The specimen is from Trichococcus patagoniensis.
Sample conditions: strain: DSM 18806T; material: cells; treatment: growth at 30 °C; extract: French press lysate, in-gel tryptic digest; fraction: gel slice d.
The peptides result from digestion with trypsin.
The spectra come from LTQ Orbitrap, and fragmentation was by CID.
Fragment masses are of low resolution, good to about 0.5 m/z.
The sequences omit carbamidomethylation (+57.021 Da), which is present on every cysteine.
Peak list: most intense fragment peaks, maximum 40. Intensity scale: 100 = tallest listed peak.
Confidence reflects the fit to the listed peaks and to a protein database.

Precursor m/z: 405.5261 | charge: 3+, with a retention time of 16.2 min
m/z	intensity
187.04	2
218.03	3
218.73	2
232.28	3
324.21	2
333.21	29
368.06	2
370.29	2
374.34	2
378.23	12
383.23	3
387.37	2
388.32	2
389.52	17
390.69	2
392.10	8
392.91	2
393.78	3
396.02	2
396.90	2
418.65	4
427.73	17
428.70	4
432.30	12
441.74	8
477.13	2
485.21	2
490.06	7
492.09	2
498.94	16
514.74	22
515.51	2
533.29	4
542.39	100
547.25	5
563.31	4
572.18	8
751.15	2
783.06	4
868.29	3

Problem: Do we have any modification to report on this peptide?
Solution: None to report.

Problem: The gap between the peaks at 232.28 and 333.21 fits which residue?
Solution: The observed gap, 100.93, agrees with the residue mass of threonine (T), 101.05.

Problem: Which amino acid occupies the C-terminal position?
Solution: Residue: arginine (R).

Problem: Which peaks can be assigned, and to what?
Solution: y2+ +GR (232.28); y3+ +T (333.21); y4+ +V (432.30); y7+ +ECF (868.29); y8++ +K (498.94); y9++ +S (542.39); b6++ (392.10); b7++ +V (441.74); y9-H2O++ (533.29); b6-H2O++ (383.23)

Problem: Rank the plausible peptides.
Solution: MSKECFVTGR
Conf.: confident, 99%

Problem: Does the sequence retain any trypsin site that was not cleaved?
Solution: The number of missed sites is 1: after K3.

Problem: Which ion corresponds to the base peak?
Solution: m/z 542.39 is identified as y9++, representing the last 9 residues (SKECFVTGR), charge 2+.